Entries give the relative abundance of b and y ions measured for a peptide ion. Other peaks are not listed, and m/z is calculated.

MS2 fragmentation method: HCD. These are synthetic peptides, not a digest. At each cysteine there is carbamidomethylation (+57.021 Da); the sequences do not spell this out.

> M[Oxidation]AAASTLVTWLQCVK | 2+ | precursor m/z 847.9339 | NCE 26
-----
- Mz:147.11 rel:80 assignment:y1
- Mz:219.08 rel:819 assignment:b2
- Mz:246.18 rel:70 assignment:y2
- Mz:290.12 rel:829 assignment:b3
- Mz:361.15 rel:509 assignment:b4
- Mz:406.21 rel:250 assignment:y3
- Mz:448.19 rel:130 assignment:b5
- Mz:534.27 rel:310 assignment:y4
- Mz:549.23 rel:80 assignment:b6
- Mz:647.35 rel:320 assignment:y5
- Mz:662.32 rel:160 assignment:b7
- Mz:667.86 rel:40 assignment:y11++
- Mz:761.39 rel:120 assignment:b8
- Mz:833.43 rel:450 assignment:y6
- Mz:862.43 rel:70 assignment:b9
- Mz:934.48 rel:999 assignment:y7
- Mz:1033.55 rel:849 assignment:y8
- Mz:1146.63 rel:549 assignment:y9
- Mz:1161.60 rel:40 assignment:b11
- Mz:1247.68 rel:480 assignment:y10
- Mz:1334.71 rel:879 assignment:y11
- Mz:1405.75 rel:679 assignment:y12
- Mz:1476.79 rel:340 assignment:y13
- Mz:1547.83 rel:70 assignment:y14
-----

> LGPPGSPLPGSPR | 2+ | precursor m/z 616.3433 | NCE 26
-----
- Mz:268.17 rel:20 assignment:b3
- Mz:482.76 rel:30 assignment:y10++
- Mz:509.27 rel:40 assignment:b6
- Mz:513.28 rel:70 assignment:y5
- Mz:531.29 rel:999 assignment:y11++
- Mz:559.80 rel:100 assignment:y12++
- Mz:719.41 rel:20 assignment:b8
- Mz:723.41 rel:110 assignment:y7
- Mz:810.45 rel:20 assignment:y8
- Mz:867.47 rel:30 assignment:y9
- Mz:964.52 rel:150 assignment:y10
-----

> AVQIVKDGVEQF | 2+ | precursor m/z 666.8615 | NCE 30
-----
- Mz:166.09 rel:260 assignment:y1
- Mz:171.11 rel:400 assignment:b2
- Mz:294.14 rel:200 assignment:y2
- Mz:299.17 rel:999 assignment:b3
- Mz:412.26 rel:390 assignment:b4
- Mz:423.19 rel:50 assignment:y3
- Mz:511.32 rel:160 assignment:b5
- Mz:520.29 rel:20 assignment:b10++
- Mz:694.30 rel:20 assignment:y6
- Mz:754.45 rel:50 assignment:b7
- Mz:811.47 rel:70 assignment:b8
- Mz:822.40 rel:290 assignment:y7
- Mz:910.54 rel:110 assignment:b9
- Mz:921.47 rel:410 assignment:y8
- Mz:1034.55 rel:300 assignment:y9
- Mz:1039.58 rel:130 assignment:b10
- Mz:1162.61 rel:80 assignment:y10
- Mz:1167.64 rel:30 assignment:b11
-----

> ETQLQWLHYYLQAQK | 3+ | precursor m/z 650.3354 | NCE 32
-----
- Mz:147.11 rel:695 assignment:y1
- Mz:231.10 rel:232 assignment:b2
- Mz:275.17 rel:188 assignment:y2
- Mz:346.21 rel:333 assignment:y3
- Mz:359.16 rel:217 assignment:b3
- Mz:474.27 rel:348 assignment:y4
- Mz:525.77 rel:999 assignment:y8++
- Mz:582.31 rel:232 assignment:y9++
- Mz:587.35 rel:391 assignment:y5
- Mz:675.35 rel:912 assignment:y10++
- Mz:739.38 rel:478 assignment:y11++
- Mz:750.41 rel:565 assignment:y6
- Mz:795.92 rel:912 assignment:y12++
- Mz:913.48 rel:854 assignment:y7
- Mz:1050.54 rel:739 assignment:y8
- Mz:1163.62 rel:217 assignment:y9
-----

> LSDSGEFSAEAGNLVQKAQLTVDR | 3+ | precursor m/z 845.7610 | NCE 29
-----
- Mz:175.12 rel:320 assignment:y1
- Mz:201.12 rel:340 assignment:b2
- Mz:290.15 rel:110 assignment:y2
- Mz:316.15 rel:180 assignment:b3
- Mz:389.21 rel:100 assignment:y3
- Mz:403.18 rel:130 assignment:b4
- Mz:460.20 rel:70 assignment:b5
- Mz:465.77 rel:70 assignment:y8++
- Mz:490.26 rel:270 assignment:y4
- Mz:529.80 rel:40 assignment:y9++
- Mz:579.34 rel:70 assignment:y10++
- Mz:589.25 rel:150 assignment:b6
- Mz:603.35 rel:220 assignment:y5
- Mz:635.88 rel:50 assignment:y11++
- Mz:692.90 rel:60 assignment:y12++
- Mz:721.41 rel:280 assignment:y13++
- Mz:731.40 rel:260 assignment:y6
- Mz:736.31 rel:70 assignment:b7
- Mz:756.93 rel:430 assignment:y14++
- Mz:802.44 rel:460 assignment:y7
- Mz:821.45 rel:360 assignment:y15++
- Mz:823.35 rel:40 assignment:b8
- Mz:856.97 rel:500 assignment:y16++
- Mz:900.48 rel:999 assignment:y17++
- Mz:930.54 rel:250 assignment:y8
- Mz:974.02 rel:849 assignment:y18++
- Mz:1023.43 rel:10 assignment:b10
- Mz:1038.54 rel:210 assignment:y19++
- Mz:1058.60 rel:440 assignment:y9
- Mz:1067.05 rel:380 assignment:y20++
- Mz:1094.46 rel:10 assignment:b11
- Mz:1110.57 rel:300 assignment:y21++
- Mz:1157.66 rel:240 assignment:y10
- Mz:1168.08 rel:310 assignment:y22++
- Mz:1211.60 rel:240 assignment:y23++
- Mz:1265.53 rel:20 assignment:b13
- Mz:1270.75 rel:70 assignment:y11
- Mz:1384.79 rel:40 assignment:y12
- Mz:1441.81 rel:120 assignment:y13
- Mz:1512.85 rel:70 assignment:y14
- Mz:1641.89 rel:30 assignment:y15
- Mz:1712.93 rel:20 assignment:y16
-----

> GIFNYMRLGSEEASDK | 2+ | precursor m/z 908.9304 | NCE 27
-----
- Mz:147.11 rel:473 assignment:y1
- Mz:262.14 rel:421 assignment:y2
- Mz:349.17 rel:526 assignment:y3
- Mz:420.21 rel:579 assignment:y4
- Mz:549.25 rel:263 assignment:y5
- Mz:595.29 rel:210 assignment:b5
- Mz:750.34 rel:263 assignment:y13++
- Mz:822.35 rel:368 assignment:y8
- Mz:823.88 rel:999 assignment:y14++
- Mz:880.42 rel:263 assignment:y15++
- Mz:882.43 rel:421 assignment:b7
- Mz:1091.53 rel:210 assignment:y10
- Mz:1222.57 rel:368 assignment:y11
- Mz:1268.61 rel:421 assignment:b11
- Mz:1385.64 rel:263 assignment:y12
- Mz:1397.65 rel:736 assignment:b12
- Mz:1468.69 rel:631 assignment:b13
- Mz:1499.68 rel:263 assignment:y13
- Mz:1555.72 rel:368 assignment:b14
- Mz:1646.75 rel:210 assignment:y14
- Mz:1670.75 rel:789 assignment:b15
-----